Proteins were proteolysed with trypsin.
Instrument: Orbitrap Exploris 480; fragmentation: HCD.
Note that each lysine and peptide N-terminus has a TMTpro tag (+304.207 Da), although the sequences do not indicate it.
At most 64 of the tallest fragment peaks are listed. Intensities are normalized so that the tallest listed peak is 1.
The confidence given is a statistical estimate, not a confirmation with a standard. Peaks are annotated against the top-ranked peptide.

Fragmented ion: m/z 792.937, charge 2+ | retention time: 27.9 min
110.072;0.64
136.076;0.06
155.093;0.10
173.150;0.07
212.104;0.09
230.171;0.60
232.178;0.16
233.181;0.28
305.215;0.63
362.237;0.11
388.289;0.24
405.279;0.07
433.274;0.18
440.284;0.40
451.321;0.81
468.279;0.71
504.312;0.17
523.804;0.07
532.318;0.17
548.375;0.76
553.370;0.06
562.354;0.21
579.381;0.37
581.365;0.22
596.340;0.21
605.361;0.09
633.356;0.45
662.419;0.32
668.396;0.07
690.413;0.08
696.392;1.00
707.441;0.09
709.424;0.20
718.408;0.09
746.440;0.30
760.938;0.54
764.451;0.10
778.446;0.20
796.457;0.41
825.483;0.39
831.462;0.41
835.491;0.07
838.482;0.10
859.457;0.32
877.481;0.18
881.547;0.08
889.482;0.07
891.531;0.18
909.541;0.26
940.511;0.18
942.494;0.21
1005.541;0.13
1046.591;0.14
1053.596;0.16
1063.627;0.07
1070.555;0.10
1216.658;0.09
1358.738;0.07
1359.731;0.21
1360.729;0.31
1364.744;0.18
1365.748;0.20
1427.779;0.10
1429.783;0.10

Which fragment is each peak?
imm. Y 136.076 | tag ion 305.215 | a1 440.284 | y1 451.321 | b1 468.279 | a2 553.370 | y2-NH3 562.354 | y2 579.381 | b2 581.365 | y3-CH4SO 662.419 | a3 668.396 | b3 696.392 | parent-CH4SO++ 760.938 | y4-CH4SO 825.483 | a4 831.462 | b4 859.457 | y4 889.482 | y5-CH4SO 940.511 | b5-CH4SO 942.494 | y6-CH4SO 1053.596 | b6-CH4SO 1070.555

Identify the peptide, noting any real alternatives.
YLDYM[Oxidation]QK
Match probability: 0.99
Probably mixed in: GAAELMQQK (2+), giving b2 433.274 | b3 504.312 | b4 633.356 | y3 707.441 | b5 746.440 | y4 838.482 | b6 877.481 | b7 1005.541